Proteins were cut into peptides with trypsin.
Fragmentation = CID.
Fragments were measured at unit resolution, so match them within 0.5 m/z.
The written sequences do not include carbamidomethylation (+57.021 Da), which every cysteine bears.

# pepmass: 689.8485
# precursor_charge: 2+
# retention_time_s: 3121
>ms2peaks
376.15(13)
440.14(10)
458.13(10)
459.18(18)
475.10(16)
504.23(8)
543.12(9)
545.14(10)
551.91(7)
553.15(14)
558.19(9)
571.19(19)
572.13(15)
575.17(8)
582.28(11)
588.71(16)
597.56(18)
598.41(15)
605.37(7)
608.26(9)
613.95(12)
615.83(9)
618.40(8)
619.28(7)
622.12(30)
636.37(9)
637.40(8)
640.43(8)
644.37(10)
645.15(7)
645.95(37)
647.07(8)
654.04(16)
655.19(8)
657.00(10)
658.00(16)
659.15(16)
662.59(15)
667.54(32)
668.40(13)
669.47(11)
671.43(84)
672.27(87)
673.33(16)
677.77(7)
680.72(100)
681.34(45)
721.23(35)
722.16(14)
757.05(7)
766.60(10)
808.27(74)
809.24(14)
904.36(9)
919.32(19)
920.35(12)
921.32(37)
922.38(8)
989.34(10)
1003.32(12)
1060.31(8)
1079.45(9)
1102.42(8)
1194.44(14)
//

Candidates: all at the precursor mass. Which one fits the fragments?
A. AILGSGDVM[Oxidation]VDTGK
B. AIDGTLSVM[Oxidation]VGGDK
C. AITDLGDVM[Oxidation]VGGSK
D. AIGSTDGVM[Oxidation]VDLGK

Pick B, AIDGTLSVM[Oxidation]VGGDK. Matches (b and y ions) = 4 for A, 17 for B, 5 for C and 5 for D.

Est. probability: 99%
What each peak is:
* 680.72 = prec-H2O++
* 808.27 = y8
* 921.32 = y9
* 721.23 = y7
* 622.12 = y6
* 571.19 = b6
* 475.10 = y5
* 722.16 = y7 M+1
* 809.24 = y8 M+1
* 1194.44 = y12
* 553.15 = b6-H2O
* 376.15 = y4
* 1003.32 = b10
* 458.13 = b5
* 440.14 = b5-H2O
* 1079.45 = y11
* 543.12 = a6
* 904.36 = b9
* 922.38 = y9 M+1
* 1060.31 = b11